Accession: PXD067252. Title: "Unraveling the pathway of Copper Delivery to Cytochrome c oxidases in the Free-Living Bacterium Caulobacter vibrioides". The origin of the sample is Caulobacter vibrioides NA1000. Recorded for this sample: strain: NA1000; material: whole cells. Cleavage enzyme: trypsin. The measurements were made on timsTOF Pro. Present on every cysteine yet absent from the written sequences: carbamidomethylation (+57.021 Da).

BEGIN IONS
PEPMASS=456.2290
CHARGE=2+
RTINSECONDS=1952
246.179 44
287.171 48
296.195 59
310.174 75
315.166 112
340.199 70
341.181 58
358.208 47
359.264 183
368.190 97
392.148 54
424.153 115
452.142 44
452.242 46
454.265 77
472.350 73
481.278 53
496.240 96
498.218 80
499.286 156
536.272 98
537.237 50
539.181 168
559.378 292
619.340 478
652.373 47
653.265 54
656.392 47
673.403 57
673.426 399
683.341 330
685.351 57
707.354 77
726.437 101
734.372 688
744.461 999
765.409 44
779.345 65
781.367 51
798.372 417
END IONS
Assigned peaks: 536.272 (y4), 683.341 (y5), 734.372 (y6-CH4SO), 798.372 (y6)
Best candidate: IDFEM(+15.99)LK
Assignment confidence: good, 90%
PTMs: oxidation on M5
Formula: C41H66N8O13S
Precursor error: -3.9 ppm
Explained intensity: 25%
Cleavages seen: 3 of 6
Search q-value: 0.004
Taxon: Caulobacter vibrioides
Observed mass: 910.443 Da